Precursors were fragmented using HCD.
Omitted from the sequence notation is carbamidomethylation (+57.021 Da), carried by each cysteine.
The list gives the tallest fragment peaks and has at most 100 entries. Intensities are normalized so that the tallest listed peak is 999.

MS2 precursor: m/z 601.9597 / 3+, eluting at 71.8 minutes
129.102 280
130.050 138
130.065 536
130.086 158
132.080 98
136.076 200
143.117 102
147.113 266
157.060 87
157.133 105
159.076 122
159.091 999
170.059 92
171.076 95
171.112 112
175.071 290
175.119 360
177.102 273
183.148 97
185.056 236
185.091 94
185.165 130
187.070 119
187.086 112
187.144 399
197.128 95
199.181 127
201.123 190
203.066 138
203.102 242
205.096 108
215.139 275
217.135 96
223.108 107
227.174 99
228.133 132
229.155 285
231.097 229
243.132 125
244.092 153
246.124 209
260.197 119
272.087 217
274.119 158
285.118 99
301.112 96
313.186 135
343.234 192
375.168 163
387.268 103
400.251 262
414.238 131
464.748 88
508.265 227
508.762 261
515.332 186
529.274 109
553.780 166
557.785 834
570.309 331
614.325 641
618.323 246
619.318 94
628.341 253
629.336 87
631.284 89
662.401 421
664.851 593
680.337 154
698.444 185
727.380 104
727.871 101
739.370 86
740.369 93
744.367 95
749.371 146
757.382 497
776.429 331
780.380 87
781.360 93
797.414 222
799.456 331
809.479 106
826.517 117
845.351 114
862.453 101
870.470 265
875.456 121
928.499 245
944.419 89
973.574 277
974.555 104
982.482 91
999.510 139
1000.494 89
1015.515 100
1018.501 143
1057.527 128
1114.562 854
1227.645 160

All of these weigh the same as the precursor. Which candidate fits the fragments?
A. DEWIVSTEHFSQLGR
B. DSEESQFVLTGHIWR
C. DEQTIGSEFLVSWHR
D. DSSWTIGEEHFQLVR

The answer is D, DSSWTIGEEHFQLVR. Matched b and y fragment ions: 1 for A, 2 for B, 1 for C and 14 for D.

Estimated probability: 99%
Interpreted peaks: W immonium at 159.091, y9 at 1114.562, y9(2+) at 557.785, y10(2+) at 614.325, y11(2+) at 664.851, y5 at 662.401, y1 at 175.119, y6 at 799.456, a2 at 175.071, y7 at 928.499, b2-18 at 185.056, b3-18 at 272.087, y4 at 515.332, SWT internal at 375.168, y10 at 1227.645, y12-17(2+) at 749.371, b2 at 203.066, y8(2+) at 529.274, y3 at 387.268, y7(2+) at 464.748